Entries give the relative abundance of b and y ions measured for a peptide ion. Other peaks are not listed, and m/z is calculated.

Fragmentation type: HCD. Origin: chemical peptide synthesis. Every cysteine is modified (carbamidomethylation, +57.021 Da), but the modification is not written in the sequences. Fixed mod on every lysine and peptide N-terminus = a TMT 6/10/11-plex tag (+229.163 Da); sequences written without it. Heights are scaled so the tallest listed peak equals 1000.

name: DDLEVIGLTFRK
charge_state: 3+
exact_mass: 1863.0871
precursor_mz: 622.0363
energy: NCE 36
Mz: [702.351, 801.419, 702.942, 460.224, 971.525, 376.276, 760.456, 581.879, 950.598, 573.308, 345.197, 914.503, 744.917, 1063.682, 646.400, 1084.609, 340.226, 475.803, 532.345, 390.750, 780.493, 1162.751, 893.577, 1291.794, 447.292, 679.445, 1185.656]
I: [1000, 907, 744, 698, 465, 419, 419, 395, 279, 256, 233, 233, 186, 186, 163, 116, 93, 93, 93, 70, 70, 70, 47, 47, 23, 23, 23]
assignment: ["b4", "b5", "y10++", "b2", "b7", "y1", "y11++", "y8++", "y6", "b3", "b1", "b6", "b11++", "y7", "y9++", "b8", "y3++", "y6++", "y7++", "y4++", "y4", "y8", "y5", "y9", "y5++", "y3", "b9"]

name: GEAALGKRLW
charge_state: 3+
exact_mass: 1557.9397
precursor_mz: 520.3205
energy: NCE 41
Mz: [558.308, 487.271, 416.234, 572.364, 543.340, 671.393, 205.097, 728.414, 536.845, 287.192, 888.562, 1001.646, 318.181, 636.885, 444.784, 474.282, 501.327, 1072.683]
I: [1000, 628, 384, 314, 244, 186, 151, 105, 93, 81, 81, 70, 58, 58, 47, 47, 35, 35]
assignment: ["b4", "b3", "b2", "y8++", "b7++", "b5", "y1", "b6", "y7++", "b1", "y5", "y6", "y2", "y9++", "y5++", "y3", "y6++", "y7"]

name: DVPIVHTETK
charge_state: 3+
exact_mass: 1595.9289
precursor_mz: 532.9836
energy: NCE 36
Mz: [654.402, 707.414, 753.471, 444.266, 606.366, 477.323, 422.740, 844.473, 541.318, 345.197, 376.276, 445.768, 496.292, 577.343, 943.541, 472.274, 560.814, 611.337, 626.877, 890.530]
I: [1000, 940, 880, 750, 490, 420, 270, 230, 210, 160, 160, 160, 100, 40, 40, 30, 30, 20, 20, 20]
assignment: ["b4", "y4", "b5", "b2", "y3", "y2", "y5++", "y5", "b3", "b1", "y1", "b6++", "b7++", "y8++", "y6", "y6++", "b8++", "b9++", "y9++", "b6"]

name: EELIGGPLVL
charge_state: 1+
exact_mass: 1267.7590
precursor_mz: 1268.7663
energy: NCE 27
Mz: [714.424, 1137.672, 828.466, 601.339, 771.445, 1038.603, 488.255, 359.213, 441.307, 668.434, 925.519, 781.518, 910.561]
I: [1000, 920, 610, 410, 410, 410, 150, 50, 40, 40, 40, 30, 30]
assignment: ["b4", "b9", "b6", "b3", "b5", "b8", "b2", "b1", "y4", "y7", "b7", "y8", "y9"]

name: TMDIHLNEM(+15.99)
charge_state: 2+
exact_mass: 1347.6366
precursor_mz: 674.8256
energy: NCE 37
Mz: [577.285, 690.369, 414.218, 827.428, 527.781, 470.760, 166.053, 331.218, 462.258, 592.303, 295.096, 409.139, 940.512, 659.282]
I: [1000, 830, 320, 180, 100, 70, 40, 30, 30, 30, 20, 20, 20, 10]
assignment: ["b3", "b4", "b5++", "b5", "b7++", "b6++", "y1", "b1", "b2", "b8++", "y2", "y3", "b6", "y5"]

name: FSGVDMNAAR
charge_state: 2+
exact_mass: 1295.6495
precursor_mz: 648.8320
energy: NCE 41
Mz: [735.387, 562.277, 175.119, 521.292, 377.239, 620.361, 866.428, 920.425, 980.471, 464.271, 246.156, 317.193, 431.236, 677.304, 833.393, 1051.508, 776.372]
I: [1000, 880, 830, 330, 250, 210, 170, 160, 140, 130, 100, 100, 70, 70, 70, 30, 20]
assignment: ["b5", "y5", "y1", "b3", "b1", "b4", "b6", "y9", "b7", "b2", "y2", "y3", "y4", "y6", "y8", "b8", "y7"]

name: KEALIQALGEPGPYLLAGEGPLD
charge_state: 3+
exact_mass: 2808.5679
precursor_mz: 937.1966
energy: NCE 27
Mz: [756.464, 344.182, 401.203, 1020.101, 587.267, 663.431, 963.559, 1112.161, 1076.643, 1511.920, 1205.193, 833.501, 1233.704, 606.889, 658.304, 691.942, 1298.663, 571.371, 771.388, 1140.672, 1325.856, 530.246, 1013.676, 507.342, 804.990, 247.129, 1382.877, 450.800, 716.471, 884.472, 1144.589, 1212.772]
I: [1000, 450, 450, 330, 300, 270, 270, 270, 260, 230, 220, 160, 160, 150, 140, 130, 120, 80, 80, 80, 70, 60, 50, 40, 40, 30, 30, 20, 20, 20, 20, 20]
assignment: ["b10++", "y3", "y4", "b15++", "y6", "b8++", "b14++", "b17++", "b16++", "b10", "b19++", "b12++", "b20++", "b7++", "y7", "b9++", "y13", "b6++", "y8", "b18++", "b8", "y5", "b5", "b5++", "b11++", "y2", "b9", "b4++", "b2", "y9", "y11", "b7"]

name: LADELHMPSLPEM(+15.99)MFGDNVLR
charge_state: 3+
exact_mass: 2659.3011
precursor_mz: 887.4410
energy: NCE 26
Mz: [454.756, 520.276, 811.389, 1324.602, 1039.544, 668.860, 771.445, 908.504, 1621.771, 662.805, 612.318, 658.361, 876.910, 501.314, 820.431, 175.119, 529.318, 673.363, 719.347, 781.908, 855.426, 951.472, 1001.981, 1080.504, 568.802, 1336.713, 920.946, 945.439, 994.480, 1066.502, 1098.507, 1437.687, 1524.719, 288.203, 343.254, 1227.550, 1243.602, 1752.812, 414.291, 1187.060]
I: [1000, 600, 430, 420, 330, 320, 300, 260, 240, 210, 170, 130, 120, 100, 70, 60, 60, 50, 50, 50, 50, 50, 50, 50, 40, 40, 30, 30, 30, 30, 30, 30, 30, 20, 20, 20, 20, 20, 10, 10]
assignment: ["b6++", "b7++", "y14++", "y11", "b7", "b10++", "b5", "b6", "y14", "y11++", "b9++", "b4", "y15++", "y4", "y7", "y1", "b3", "y6", "y12++", "b12++", "b13++", "y8", "y17++", "b17++", "b8++", "b10", "b14++", "y16++", "b15++", "y18++", "y9", "y12", "y13", "y2", "b1", "y10", "b20++", "y15", "b2", "b19++"]

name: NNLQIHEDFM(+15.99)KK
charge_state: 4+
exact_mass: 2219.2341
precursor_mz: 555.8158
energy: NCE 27
Mz: [470.260, 636.357, 475.274, 571.836, 704.887, 514.322, 699.399, 458.256, 507.955, 812.483, 597.309, 571.340, 761.429, 376.276, 440.788, 550.641, 367.270, 825.458, 615.662, 344.213, 670.843]
I: [1000, 824, 692, 648, 571, 396, 396, 352, 352, 319, 286, 264, 198, 77, 66, 66, 44, 44, 33, 22, 22]
assignment: ["y7+++", "y6++", "b6++", "y5++", "y7++", "y4++", "b4", "b2", "y8+++", "b5", "b8++", "b3", "y8++", "y1", "y3++", "y9+++", "y2++", "y9++", "b11+++", "b1", "b9++"]

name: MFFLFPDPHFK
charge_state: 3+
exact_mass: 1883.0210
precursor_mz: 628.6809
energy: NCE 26
Mz: [379.232, 1127.580, 523.344, 915.500, 330.705, 485.271, 768.432, 376.276, 757.456, 655.348, 681.349, 558.806, 660.403, 969.536, 508.279, 872.483]
I: [1000, 400, 160, 120, 100, 100, 80, 40, 40, 30, 30, 20, 20, 20, 10, 10]
assignment: ["y4++", "b7", "y2", "b5", "y3++", "y6++", "b4", "y1", "y4", "b3", "b9++", "y7++", "y3", "y6", "b2", "y5"]

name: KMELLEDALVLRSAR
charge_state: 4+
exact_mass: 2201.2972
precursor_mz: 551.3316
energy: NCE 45
Mz: [659.378, 424.259, 443.285, 175.119, 480.801, 537.343, 333.188, 601.865, 694.897, 602.373, 294.218, 500.799, 359.738, 621.862, 246.156, 678.404, 885.563, 701.442, 351.224, 407.767, 565.320, 751.439, 847.511, 301.690, 489.289, 587.428, 742.925, 808.445, 960.595, 1129.632, 1000.590, 1317.749, 1242.716]
I: [1000, 640, 470, 450, 410, 320, 190, 180, 180, 120, 110, 80, 70, 70, 60, 60, 60, 50, 40, 40, 40, 40, 40, 30, 30, 30, 30, 30, 30, 30, 20, 20, 10]
assignment: ["b7++", "b3++", "y8++", "y1", "b4++", "b5++", "y3", "b6++", "b8++", "y5", "b1++", "y9++", "b2++", "y11++", "y2", "y12++", "y8", "y6", "y6++", "y7++", "y10++", "b9++", "b3", "y5++", "y4", "b1", "y13++", "y14++", "b4", "y10", "y9", "b7", "y11"]